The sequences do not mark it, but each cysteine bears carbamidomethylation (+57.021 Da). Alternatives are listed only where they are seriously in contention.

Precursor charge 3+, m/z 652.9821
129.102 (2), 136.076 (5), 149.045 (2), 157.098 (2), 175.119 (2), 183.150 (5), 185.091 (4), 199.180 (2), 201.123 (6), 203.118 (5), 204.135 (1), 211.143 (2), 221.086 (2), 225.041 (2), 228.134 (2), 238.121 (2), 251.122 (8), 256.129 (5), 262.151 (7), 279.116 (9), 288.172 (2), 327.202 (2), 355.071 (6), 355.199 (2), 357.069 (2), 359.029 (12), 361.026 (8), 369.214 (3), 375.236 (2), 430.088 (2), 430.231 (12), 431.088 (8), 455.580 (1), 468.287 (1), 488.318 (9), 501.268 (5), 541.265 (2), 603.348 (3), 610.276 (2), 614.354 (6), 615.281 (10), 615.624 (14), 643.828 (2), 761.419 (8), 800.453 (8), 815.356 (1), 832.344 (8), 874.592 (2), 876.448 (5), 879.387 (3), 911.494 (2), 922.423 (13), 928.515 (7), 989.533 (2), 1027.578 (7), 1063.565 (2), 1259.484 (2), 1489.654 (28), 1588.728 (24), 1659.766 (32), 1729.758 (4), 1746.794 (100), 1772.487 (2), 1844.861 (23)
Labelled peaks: immonium Y at 136.076, int. PS-CO at 157.098, y1 at 175.119, a2 at 183.150, int. PS at 185.091, int. IS at 201.123, b2 at 211.143, int. PSA-H2O at 238.121, int. PSA at 256.129, y2 at 262.151, int. PSAV at 355.199, b4 at 369.214, y3 at 375.236, b5 at 468.287, y4 at 488.318, y5 at 603.348, y7 at 761.419, y8 at 876.448, y18++ at 922.423, y14 at 1489.654, y15 at 1588.728, y16 at 1659.766, y17-NH3 at 1729.758, y17 at 1746.794
Likeliest peptide: LPSAVADNAGYDSADLISR plus a sodium ion in place of a proton (+21.982 Da), site not determined, 90%
Precursor neutral mass: 1955.924 Da

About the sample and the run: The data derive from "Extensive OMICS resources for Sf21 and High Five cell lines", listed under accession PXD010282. Organisms in this study: Spodoptera frugiperda and Trichoplusia ni. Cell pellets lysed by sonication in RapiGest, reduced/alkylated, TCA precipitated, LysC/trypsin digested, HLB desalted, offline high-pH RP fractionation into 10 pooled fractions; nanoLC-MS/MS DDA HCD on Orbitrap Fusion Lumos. The sample: strain: High Five; material: cells; extract: tryptic peptides, high pH reversed-phase prefractionated; method: MaxQuant Andromeda peak list, HCD FTMS. The sample was digested using trypsin. Processing: isotope clusters collapsed and converted to charge 1; other peaks left as measured.